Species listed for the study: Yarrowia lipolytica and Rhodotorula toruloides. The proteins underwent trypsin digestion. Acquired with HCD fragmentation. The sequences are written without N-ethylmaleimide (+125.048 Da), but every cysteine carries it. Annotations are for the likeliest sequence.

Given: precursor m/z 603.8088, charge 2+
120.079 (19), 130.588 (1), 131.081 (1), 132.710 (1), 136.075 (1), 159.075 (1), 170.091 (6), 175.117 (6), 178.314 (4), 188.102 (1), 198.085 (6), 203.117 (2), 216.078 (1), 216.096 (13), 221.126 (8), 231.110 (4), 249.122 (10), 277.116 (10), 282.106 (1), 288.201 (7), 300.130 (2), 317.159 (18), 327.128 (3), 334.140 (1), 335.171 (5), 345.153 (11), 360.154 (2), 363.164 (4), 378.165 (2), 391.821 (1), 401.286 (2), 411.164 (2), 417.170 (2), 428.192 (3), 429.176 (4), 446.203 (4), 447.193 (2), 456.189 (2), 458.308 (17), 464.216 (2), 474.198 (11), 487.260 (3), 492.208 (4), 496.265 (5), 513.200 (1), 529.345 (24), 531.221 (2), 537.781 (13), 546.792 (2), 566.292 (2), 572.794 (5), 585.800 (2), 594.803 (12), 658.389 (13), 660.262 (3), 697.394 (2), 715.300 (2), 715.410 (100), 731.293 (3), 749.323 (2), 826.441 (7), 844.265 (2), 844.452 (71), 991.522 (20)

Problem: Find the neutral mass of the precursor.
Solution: From (m/z − 1.00728) × 2 we get 1205.603 Da.

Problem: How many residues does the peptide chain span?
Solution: A total of 12 residues.

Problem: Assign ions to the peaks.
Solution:
- y1 +R, 175.117
- y2 +L, 288.201
- y3 +L, 401.286
- y4 +G, 458.308
- y5 +A, 529.345
- y6 +E, 658.389
- y7 +G, 715.410
- y8 +E, 844.452
- y9 +F, 991.522
- y9(2+), 496.265
- y10(2+) +T, 546.792
- b3 +GGT, 216.096
- b4 +F, 363.164
- b5 +E, 492.208
- y7-18, 697.394
- y8-18, 826.441
- y9-18(2+), 487.260
- y10-18(2+), 537.781
- y11-18(2+), 566.292
- b3-18, 198.085
- b4-18, 345.153
- b5-18, 474.198
- b6-18, 531.221
- b7-18, 660.262
- b8-18, 731.293
- a3, 188.102
- a4, 335.171
- a5, 464.216
- parent-18(2+), 594.803
- GT-28 internal, 131.081
- GT internal, 159.075
- TF-28 internal, 221.126
- TF-18 internal, 231.110
- TF internal, 249.122
- FE internal, 277.116
- FEG internal, 334.140
- TFE-18 internal, 360.154
- TFE internal, 378.165
- imm. F, 120.079

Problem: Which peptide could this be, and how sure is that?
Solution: GGTFEGEAGLLR, probability 99%

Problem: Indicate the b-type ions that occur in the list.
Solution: b3, b4 and b5.

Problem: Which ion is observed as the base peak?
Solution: m/z 715.410 is assigned as y7, that is, the last 7 residues (GEAGLLR), charge 1+.

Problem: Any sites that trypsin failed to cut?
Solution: Missed sites: 0.